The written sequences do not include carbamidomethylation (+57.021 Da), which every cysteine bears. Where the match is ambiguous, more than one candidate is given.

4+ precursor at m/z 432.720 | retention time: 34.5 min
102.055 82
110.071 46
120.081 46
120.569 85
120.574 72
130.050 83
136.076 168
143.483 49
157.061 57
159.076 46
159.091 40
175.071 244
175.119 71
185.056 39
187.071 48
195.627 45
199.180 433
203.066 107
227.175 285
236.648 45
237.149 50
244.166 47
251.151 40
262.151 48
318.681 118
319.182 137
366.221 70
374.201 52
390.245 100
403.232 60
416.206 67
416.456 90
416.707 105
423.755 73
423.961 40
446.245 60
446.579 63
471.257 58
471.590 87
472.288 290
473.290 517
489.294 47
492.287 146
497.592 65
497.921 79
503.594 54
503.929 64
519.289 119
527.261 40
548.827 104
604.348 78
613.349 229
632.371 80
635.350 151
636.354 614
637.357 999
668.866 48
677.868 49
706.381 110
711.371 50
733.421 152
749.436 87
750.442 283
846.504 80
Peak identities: 390.25 (y3), 195.63 (y3++), 519.29 (y4), 632.37 (y5), 733.42 (y6), 846.50 (y7), 423.76 (y7++), 492.29 (y8++), 548.83 (y9++), 366.22 (y9+++), 613.35 (y10++), 677.87 (y11++), 706.38 (y12++), 471.26 (y12+++), 203.07 (b2), 604.35 (y10-H2O++), 668.87 (y11-H2O++), 185.06 (b2-H2O), 175.07 (a2), 102.06 (imm. E), 110.07 (imm. H), 471.59 (y12+++ iso1)
Assignment: DSNGEEIHLTLESRK (high)
Modified residues: none
Calculated mass: 1726.8486 Da
Matched intensity: 27%
Cleavages seen: 11 of 14
Protein's organism: Caenorhabditis elegans
Residues whose order the peaks leave open: D1-S2, S13-K15

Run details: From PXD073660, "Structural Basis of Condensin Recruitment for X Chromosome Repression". The sample analysed here came from Caenorhabditis elegans. Conditions of this sample: treatment: BS3 cross-linking; dose: 0.5 mM BS3; extract: in-gel trypsin digest of cross-linked bands. Proteolysis was carried out with trypsin. Note that the instrument was Orbitrap Ascend.